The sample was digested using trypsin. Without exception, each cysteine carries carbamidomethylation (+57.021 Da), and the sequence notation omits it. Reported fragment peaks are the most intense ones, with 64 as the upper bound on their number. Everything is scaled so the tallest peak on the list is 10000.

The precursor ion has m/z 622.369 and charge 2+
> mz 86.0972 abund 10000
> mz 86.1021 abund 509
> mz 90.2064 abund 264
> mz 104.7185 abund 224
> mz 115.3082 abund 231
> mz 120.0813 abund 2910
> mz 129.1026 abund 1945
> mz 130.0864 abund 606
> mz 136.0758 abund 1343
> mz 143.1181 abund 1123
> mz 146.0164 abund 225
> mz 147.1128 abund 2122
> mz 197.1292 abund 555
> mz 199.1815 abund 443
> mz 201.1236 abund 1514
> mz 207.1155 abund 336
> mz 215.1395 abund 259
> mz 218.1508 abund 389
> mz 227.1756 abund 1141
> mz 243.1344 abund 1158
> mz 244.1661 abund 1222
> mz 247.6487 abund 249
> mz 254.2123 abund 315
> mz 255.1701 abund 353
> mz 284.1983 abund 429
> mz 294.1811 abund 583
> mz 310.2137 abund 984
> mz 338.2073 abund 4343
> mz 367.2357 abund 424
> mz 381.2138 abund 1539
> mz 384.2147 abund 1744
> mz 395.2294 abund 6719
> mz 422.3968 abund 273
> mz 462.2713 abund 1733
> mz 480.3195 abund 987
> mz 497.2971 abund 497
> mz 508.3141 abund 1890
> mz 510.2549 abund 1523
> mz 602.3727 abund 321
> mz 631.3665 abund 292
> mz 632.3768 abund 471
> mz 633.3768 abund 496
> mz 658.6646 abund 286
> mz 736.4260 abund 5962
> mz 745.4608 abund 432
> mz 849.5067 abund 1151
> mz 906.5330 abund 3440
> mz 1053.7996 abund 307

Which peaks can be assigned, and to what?
m/z 147.1128: y1+ +K
m/z 294.1811: y2+ +F
m/z 381.2138: y3+ +S
m/z 510.2549: y4+ +E
m/z 736.4260: y6+ +LL
m/z 849.5067: y7+ +L
m/z 906.5330: y8+ +G
m/z 338.2073: b3+ +[-17.0265]-QLL
m/z 395.2294: b4+ +G
m/z 508.3141: b5+ +L
m/z 129.1026: y1-H2O+
m/z 130.0864: y1-NH3+
m/z 207.1155: b2-H2O+
m/z 197.1292: a2+
m/z 310.2137: a3+
m/z 367.2357: a4+
m/z 480.3195: a5+
m/z 199.1815: internal LL-CO
m/z 215.1395: internal LE-CO
m/z 227.1756: internal LL
m/z 243.1344: internal LE
m/z 284.1983: internal LLG
m/z 86.0972: imm(L/I)
m/z 120.0813: imm(F)

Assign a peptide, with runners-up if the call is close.
[-17.0265]-QLLGLLLESFK (0.99)

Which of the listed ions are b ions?
b3, b4 and b5.